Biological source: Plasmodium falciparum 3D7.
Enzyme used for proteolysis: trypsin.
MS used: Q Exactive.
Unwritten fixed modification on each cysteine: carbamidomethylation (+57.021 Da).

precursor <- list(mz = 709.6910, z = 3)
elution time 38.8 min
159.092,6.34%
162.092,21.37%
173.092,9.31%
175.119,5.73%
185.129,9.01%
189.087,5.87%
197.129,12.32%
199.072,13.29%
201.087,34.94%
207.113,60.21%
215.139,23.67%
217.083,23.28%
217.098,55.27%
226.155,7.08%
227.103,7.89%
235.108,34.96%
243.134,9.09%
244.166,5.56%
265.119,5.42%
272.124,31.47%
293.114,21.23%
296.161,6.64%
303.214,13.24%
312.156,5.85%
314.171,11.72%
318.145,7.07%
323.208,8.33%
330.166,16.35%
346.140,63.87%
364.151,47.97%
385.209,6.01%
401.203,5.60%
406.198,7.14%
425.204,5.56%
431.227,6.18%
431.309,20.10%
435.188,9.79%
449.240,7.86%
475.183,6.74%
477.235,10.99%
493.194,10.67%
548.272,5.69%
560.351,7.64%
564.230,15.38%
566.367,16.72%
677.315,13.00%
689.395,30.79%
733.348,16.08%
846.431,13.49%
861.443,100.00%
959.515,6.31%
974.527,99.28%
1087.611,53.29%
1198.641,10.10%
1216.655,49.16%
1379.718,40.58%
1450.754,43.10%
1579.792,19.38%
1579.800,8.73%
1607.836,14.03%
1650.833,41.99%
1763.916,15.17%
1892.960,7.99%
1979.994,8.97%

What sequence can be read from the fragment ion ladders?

The 3+ precursor at m/z 709.6910 corresponds to a neutral mass of 2126.051 Da.

y series, C-terminal residue first, counted from water plus a proton (19.018):
y2 303.214: +284.196 = a mass that would fit K + R
y3 431.309: +128.095 = K
y4 560.351: +129.042 = E
y5 689.395: +129.044 = E
y7 861.443: +172.048 = a mass that would fit D + G
y8 974.527: +113.084 = L/I
y9 1087.611: +113.084 = L/I
y10 1216.655: +129.044 = E
y11 1379.718: +163.063 = Y
y12 1450.754: +71.036 = A
y13 1579.800: +129.046 = E
y14 1650.833: +71.033 = A
y15 1763.916: +113.083 = L/I
y16 1892.960: +129.044 = E
y17 1979.994: +87.034 = S
Difference between MH+ and the last y ion: 147.06 = F

b ions, from the N-terminus, starting at a proton (1.007):
b2 235.108: +234.101 = a mass that would fit A + Y, or F + S, or H + P
b3 364.151: +129.043 = E
b4 477.235: +113.084 = L/I
b5 548.272: +71.037 = A
b6 677.315: +129.043 = E

Result: FSELAEAYELL<gap 172.048>EEK<gap 284.196>, incomplete where a mass is shown. Read L as L or I.

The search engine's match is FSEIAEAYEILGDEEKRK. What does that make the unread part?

GD accounts for the 172.048 gap (calc. 172.048).
RK accounts for the 284.196 gap (calc. 284.196).
Its calculated mass is 2126.053 Da, and the precursor gives 2126.051.

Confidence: 0.99
Assignments: 173.092 (int. AE-CO), 185.129 (int. IA), 189.087 (int. SE-CO), 199.072 (int. SE-H2O), 201.087 (int. AE), 207.113 (a2), 215.139 (int. EI-CO), 217.083 (int. SE), 217.098 (b2-H2O), 235.108 (b2), 243.134 (int. EI), 265.119 (int. YE-CO), 272.124 (int. AEA), 293.114 (int. YE), 296.161 (int. EIA-H2O), 303.214 (y2), 312.156 (int. SEI-H2O), 314.171 (int. EIA), 330.166 (int. SEI), 346.140 (b3-H2O), 364.151 (b3), 385.209 (int. IAEA), 401.203 (int. SEIA), 406.198 (int. YEI), 431.227 (y7^2), 431.309 (y3), 435.188 (int. AEAY), 449.240 (a4), 477.235 (b4), 493.194 (int. EAYE), 548.272 (b5), 560.351 (y4), 677.315 (b6), 689.395 (y5), 861.443 (y7), 974.527 (y8), 1087.611 (y9), 1198.641 (y10-H2O), 1216.655 (y10), 1379.718 (y11), 1450.754 (y12), 1579.800 (y13), 1650.833 (y14), 1763.916 (y15), 1892.960 (y16), 1979.994 (y17)